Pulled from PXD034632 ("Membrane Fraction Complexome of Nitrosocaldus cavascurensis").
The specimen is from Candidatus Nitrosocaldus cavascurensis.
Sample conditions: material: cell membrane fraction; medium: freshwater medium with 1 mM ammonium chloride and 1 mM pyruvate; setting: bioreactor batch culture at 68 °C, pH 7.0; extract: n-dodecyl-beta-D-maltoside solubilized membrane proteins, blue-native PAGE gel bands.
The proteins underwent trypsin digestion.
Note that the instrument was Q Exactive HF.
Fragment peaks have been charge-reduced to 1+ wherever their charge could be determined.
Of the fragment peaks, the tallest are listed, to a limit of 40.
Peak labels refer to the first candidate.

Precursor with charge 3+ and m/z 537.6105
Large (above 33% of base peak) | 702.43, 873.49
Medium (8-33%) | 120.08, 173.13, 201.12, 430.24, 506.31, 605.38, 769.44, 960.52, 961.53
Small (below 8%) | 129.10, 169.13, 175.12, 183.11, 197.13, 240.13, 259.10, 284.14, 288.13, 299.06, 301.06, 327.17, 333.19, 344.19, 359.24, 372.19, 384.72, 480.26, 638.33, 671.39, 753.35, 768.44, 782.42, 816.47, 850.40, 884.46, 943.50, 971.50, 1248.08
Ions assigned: 120.08 immonium F; 175.12 y1; 344.19 b6-NH3 2+; 480.26 y4; 638.33 y6; 333.19 y3; 753.35 y7; 850.40 y8
Sequence: VKIEYAGPDGTFGTR (90%)
Modified residues: none
Elemental formula: C72H111N19O23
Theoretical neutral mass: 1609.8100 Da
Error: -0.2 ppm
Cleavages seen: 6 of 14
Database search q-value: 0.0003
From protein: Putative Surface associated S-layer protein (NCAV_0187, A0A2K5AP30)
Location: 723-737
Protein's organism: Candidatus Nitrosocaldus
Order taken from the database: V1-G7, G10-T11, G13-T14